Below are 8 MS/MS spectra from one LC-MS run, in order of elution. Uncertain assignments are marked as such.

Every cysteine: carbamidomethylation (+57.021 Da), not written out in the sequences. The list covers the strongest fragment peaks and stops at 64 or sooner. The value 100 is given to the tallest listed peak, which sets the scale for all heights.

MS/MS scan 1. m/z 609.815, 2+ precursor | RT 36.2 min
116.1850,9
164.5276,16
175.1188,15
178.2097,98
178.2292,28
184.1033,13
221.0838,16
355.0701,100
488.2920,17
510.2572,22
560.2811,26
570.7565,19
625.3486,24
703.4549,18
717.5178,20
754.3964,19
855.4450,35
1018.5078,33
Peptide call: VTYTEHAK[GG]R
Match probability: 0.99
Matched intensity: 32%; Protein's organism: Homo sapiens; Order not shown by the fragments: A7-K8
Ion assignments:
116.1850,9 ?
164.5276,16 ?
175.1188,15 y1
178.2097,98 ?
178.2292,28 ?
184.1033,13 ?
221.0838,16 ?
355.0701,100 ?
488.2920,17 y3
510.2572,22 ?
560.2811,26 y8^2+
570.7565,19 ?
625.3486,24 y4
703.4549,18 ?
717.5178,20 ?
754.3964,19 y5
855.4450,35 y6
1018.5078,33 y7

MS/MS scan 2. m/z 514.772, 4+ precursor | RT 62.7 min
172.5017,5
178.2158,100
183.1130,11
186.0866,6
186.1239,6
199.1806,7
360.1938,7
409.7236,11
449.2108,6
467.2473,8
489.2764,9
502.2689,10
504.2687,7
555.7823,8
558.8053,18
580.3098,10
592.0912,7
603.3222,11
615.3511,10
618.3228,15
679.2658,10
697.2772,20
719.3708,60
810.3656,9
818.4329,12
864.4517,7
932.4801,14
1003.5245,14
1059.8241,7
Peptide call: no peptide assigned

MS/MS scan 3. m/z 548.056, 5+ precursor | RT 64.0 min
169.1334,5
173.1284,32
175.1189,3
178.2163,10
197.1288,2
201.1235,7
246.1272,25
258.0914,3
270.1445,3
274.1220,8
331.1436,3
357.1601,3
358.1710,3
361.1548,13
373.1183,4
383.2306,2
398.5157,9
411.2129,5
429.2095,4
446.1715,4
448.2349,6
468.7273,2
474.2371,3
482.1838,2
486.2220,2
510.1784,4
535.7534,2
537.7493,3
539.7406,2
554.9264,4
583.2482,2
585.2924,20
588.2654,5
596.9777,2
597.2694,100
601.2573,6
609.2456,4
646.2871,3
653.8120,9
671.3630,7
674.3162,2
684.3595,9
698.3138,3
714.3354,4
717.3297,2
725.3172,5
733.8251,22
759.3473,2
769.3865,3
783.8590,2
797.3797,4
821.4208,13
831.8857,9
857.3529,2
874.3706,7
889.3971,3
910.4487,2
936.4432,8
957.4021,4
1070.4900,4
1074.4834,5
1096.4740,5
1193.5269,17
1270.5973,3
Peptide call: SICLGDAK[GG]DPVCLPCDHVHCLR
Match probability: 0.99
Matched intensity: 83%; Protein's organism: Homo sapiens; Order not shown by the fragments: S1-I2, G5-D6, P10-V11, C20-L21
Ion assignments:
169.1334,5 internal PV-CO
173.1284,32 a2
175.1189,3 y1
178.2163,10 ?
197.1288,2 internal PV
201.1235,7 b2
246.1272,25 internal IC-CO
258.0914,3 internal PC
270.1445,3 ?
274.1220,8 internal IC
331.1436,3 internal CLG
357.1601,3 internal PVC
358.1710,3 internal K[GG]D
361.1548,13 b3
373.1183,4 internal PCD
383.2306,2 ?
398.5157,9 y9^3+
411.2129,5 y6^2+
429.2095,4 internal DAK[GG]
446.1715,4 internal CLGD
448.2349,6 y3
468.7273,2 y7^2+
474.2371,3 b4
482.1838,2 ?
486.2220,2 ?
510.1784,4 internal PCDH
535.7534,2 ?
537.7493,3 b9^2+
539.7406,2 y8-H2O^2+
554.9264,4 y13^3+
583.2482,2 ?
585.2924,20 y4
588.2654,5 y9-H2O^2+
596.9777,2 ?
597.2694,100 y9^2+
601.2573,6 ?
609.2456,4 internal PCDHV
646.2871,3 b6
653.8120,9 y10^2+
671.3630,7 ?
674.3162,2 ?
684.3595,9 y5
698.3138,3 ?
714.3354,4 ?
717.3297,2 b7
725.3172,5 y11-NH3^2+
733.8251,22 y11^2+
759.3473,2 ?
769.3865,3 ?
783.8590,2 ?
797.3797,4 ?
821.4208,13 y6
831.8857,9 y13^2+
857.3529,2 ?
874.3706,7 ?
889.3971,3 y14^2+
910.4487,2 ?
936.4432,8 y7
957.4021,4 ?
1070.4900,4 ?
1074.4834,5 b9
1096.4740,5 y8
1193.5269,17 y9
1270.5973,3 b11

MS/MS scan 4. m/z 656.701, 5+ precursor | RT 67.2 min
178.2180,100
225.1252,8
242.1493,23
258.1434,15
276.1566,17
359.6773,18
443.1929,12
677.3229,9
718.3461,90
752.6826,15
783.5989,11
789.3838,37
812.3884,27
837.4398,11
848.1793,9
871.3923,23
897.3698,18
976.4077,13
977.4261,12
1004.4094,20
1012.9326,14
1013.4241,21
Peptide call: LQN[Deamidated]GDLDHMIPQHCSSELDGK[GG]APMVDEK
Match probability: 0.55
Runners-up: something else (confidence 0.45)
Ion assignments:
178.2180,100 ?
225.1252,8 b2-NH3
242.1493,23 b2
258.1434,15 y2-H2O
276.1566,17 y2
359.6773,18 y6^2+
443.1929,12 ?
677.3229,9 ?
718.3461,90 y6
752.6826,15 ?
783.5989,11 ?
789.3838,37 y7
812.3884,27 ?
837.4398,11 ?
848.1793,9 ?
871.3923,23 ?
897.3698,18 ?
976.4077,13 ?
977.4261,12 ?
1004.4094,20 ?
1012.9326,14 ?
1013.4241,21 ?

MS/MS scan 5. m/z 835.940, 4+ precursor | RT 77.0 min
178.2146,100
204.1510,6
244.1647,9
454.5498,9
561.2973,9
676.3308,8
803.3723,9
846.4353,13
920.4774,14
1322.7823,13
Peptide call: VEK[GG]FGDLILKATEPQMVLFNLYDDWLK with an M+1 precursor
Match probability: 0.35
Runners-up: VEKFGDLILK[GG]ATEPQMVLFNLYDDWLK with an M+1 precursor (confidence 0.20); something else (confidence 0.45)
The peaks do not settle the modification site.
Ion assignments (first sequence):
178.2146,100 ?
204.1510,6 ?
244.1647,9 ?
454.5498,9 ?
561.2973,9 y4
676.3308,8 y5
803.3723,9 ?
846.4353,13 ?
920.4774,14 ?
1322.7823,13 ?

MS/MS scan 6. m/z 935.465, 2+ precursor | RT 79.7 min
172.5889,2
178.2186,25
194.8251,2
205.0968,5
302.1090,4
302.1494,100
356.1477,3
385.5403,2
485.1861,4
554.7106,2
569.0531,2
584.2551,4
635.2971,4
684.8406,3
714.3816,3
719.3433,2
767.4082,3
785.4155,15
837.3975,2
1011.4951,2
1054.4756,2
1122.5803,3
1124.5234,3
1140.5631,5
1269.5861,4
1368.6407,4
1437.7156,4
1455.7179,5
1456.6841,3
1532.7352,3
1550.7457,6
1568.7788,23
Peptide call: LK[GG]AASEAPEEEVSLPW
Match probability: 0.99
Matched intensity: 77%; Protein's organism: Homo sapiens; Order not shown by the fragments: L1-E6, P8-E9
Ion assignments:
172.5889,2 ?
178.2186,25 ?
194.8251,2 ?
205.0968,5 y1
302.1090,4 ?
302.1494,100 y2
356.1477,3 internal PEE
385.5403,2 ?
485.1861,4 internal PEEE
554.7106,2 ?
569.0531,2 ?
584.2551,4 internal PEEEV
635.2971,4 b11^2+
684.8406,3 b12^2+
714.3816,3 b6
719.3433,2 b13-H2O^2+
767.4082,3 b7-H2O
785.4155,15 b7
837.3975,2 ?
1011.4951,2 b9
1054.4756,2 ?
1122.5803,3 ?
1124.5234,3 ?
1140.5631,5 b10
1269.5861,4 b11
1368.6407,4 b12
1437.7156,4 ?
1455.7179,5 b13
1456.6841,3 ?
1532.7352,3 ?
1550.7457,6 b14-H2O
1568.7788,23 b14

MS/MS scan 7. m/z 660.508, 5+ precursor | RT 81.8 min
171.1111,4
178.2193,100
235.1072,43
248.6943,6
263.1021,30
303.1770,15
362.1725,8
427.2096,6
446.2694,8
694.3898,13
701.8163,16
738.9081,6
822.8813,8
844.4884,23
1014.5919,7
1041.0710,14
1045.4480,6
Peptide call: DFVNK[GG]YTDLDSELK[GG]IMCTVDHQDQR
Match probability: 0.35
Runners-up: something else (confidence 0.65)
Ion assignments:
171.1111,4 ?
178.2193,100 ?
235.1072,43 a2
248.6943,6 ?
263.1021,30 b2
303.1770,15 y2
362.1725,8 b3
427.2096,6 ?
446.2694,8 ?
694.3898,13 ?
701.8163,16 y11^2+
738.9081,6 ?
822.8813,8 y12^2+
844.4884,23 ?
1014.5919,7 ?
1041.0710,14 ?
1045.4480,6 ?

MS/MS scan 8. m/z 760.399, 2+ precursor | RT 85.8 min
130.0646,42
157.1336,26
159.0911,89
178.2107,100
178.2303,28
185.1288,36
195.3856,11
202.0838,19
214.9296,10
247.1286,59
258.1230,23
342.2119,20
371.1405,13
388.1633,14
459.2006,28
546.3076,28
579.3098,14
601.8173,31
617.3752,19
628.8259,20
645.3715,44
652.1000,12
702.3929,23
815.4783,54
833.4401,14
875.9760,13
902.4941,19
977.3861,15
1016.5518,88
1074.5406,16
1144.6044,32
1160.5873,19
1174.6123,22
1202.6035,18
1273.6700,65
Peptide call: K[GG]VGFVGISNWALD
Match probability: 0.99
Matched intensity: 63%; Protein's organism: Homo sapiens; Order not shown by the fragments: K1-V2, G3-F4, S8-N9, L12-D13
Ion assignments:
130.0646,42 ?
157.1336,26 internal AL-CO
159.0911,89 imm W
178.2107,100 ?
178.2303,28 ?
185.1288,36 internal AL
195.3856,11 ?
202.0838,19 internal SN
214.9296,10 ?
247.1286,59 y2
258.1230,23 internal WA
342.2119,20 b2
371.1405,13 ?
388.1633,14 internal SNW
459.2006,28 internal SNWA
546.3076,28 b4
579.3098,14 ?
601.8173,31 b10^2+
617.3752,19 a5
628.8259,20 b11-NH3^2+
645.3715,44 b5
652.1000,12 ?
702.3929,23 b6
815.4783,54 b7
833.4401,14 ?
875.9760,13 ?
902.4941,19 ?
977.3861,15 ?
1016.5518,88 b9
1074.5406,16 ?
1144.6044,32 ?
1160.5873,19 ?
1174.6123,22 ?
1202.6035,18 ?
1273.6700,65 b11

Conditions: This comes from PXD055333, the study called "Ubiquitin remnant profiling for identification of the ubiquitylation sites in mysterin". Sample organism: Homo sapiens. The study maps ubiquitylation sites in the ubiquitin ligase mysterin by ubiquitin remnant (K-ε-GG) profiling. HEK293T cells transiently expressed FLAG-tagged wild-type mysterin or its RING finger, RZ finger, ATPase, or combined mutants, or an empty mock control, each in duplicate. Experimental condition: strain: HEK293T; material: cells; genotype: mysterin ATPase mutant (K2426A/K2775A) overexpression; extract: K-ε-GG ubiquitin remnant peptide enrichment. enzyme=trypsin. Setup: Orbitrap Fusion Lumos, HCD.